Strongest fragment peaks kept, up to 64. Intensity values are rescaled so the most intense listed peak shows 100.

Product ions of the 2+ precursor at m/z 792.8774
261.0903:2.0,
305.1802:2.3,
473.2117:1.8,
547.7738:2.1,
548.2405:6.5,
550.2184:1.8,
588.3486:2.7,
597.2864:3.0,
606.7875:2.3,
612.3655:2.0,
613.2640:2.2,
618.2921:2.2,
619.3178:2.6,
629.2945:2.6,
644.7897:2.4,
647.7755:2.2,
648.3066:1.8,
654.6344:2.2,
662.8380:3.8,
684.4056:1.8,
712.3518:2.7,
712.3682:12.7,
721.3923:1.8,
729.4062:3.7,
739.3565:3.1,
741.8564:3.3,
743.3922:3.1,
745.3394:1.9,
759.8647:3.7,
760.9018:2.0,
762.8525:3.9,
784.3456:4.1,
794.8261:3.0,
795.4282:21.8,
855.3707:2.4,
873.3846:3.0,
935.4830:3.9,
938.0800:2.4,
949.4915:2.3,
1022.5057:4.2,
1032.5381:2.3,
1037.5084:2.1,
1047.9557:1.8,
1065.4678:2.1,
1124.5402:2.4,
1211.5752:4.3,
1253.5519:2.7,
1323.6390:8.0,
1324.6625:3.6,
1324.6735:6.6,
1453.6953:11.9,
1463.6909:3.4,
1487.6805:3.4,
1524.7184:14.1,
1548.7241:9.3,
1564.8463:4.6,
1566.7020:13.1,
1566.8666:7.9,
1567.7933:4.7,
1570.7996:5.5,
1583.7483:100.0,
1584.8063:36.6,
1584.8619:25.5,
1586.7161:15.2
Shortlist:
1. MEISSTSHPFYTGK, 90%
PTMs: none | Molecular formula: C70H105N17O23S | Theoretical neutral mass: 1583.7290 Da | Mass error: +7.1 ppm | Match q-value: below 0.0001 | From protein: Large ribosomal subunit protein bL31B (rpmE2, A0A3M7L6I4) | Protein positions: 48-61 | Observed mass: 1583.740 Da
Explained peaks:
  261.0903 b2
  305.1802 y3
  548.2405 b5
  597.2864 y11-H2O++
  662.8380 y12++
  712.3682 y6
  784.3456 p-NH3++
  855.3707 b8-H2O
  873.3846 b8
  1037.5084 y9
  1124.5402 y10
  1211.5752 y11
  1324.6625 y12
  1453.6953 y13

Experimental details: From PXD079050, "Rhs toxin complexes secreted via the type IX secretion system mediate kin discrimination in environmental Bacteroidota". The origin of the sample is Chryseobacterium nematophagum. Experimental condition: material: culture supernatant (secreted proteins); genotype: wild type; time: overnight culture; extract: TCA precipitation. Enzymatic digestion was performed using trypsin. Instrument used: timsTOF HT.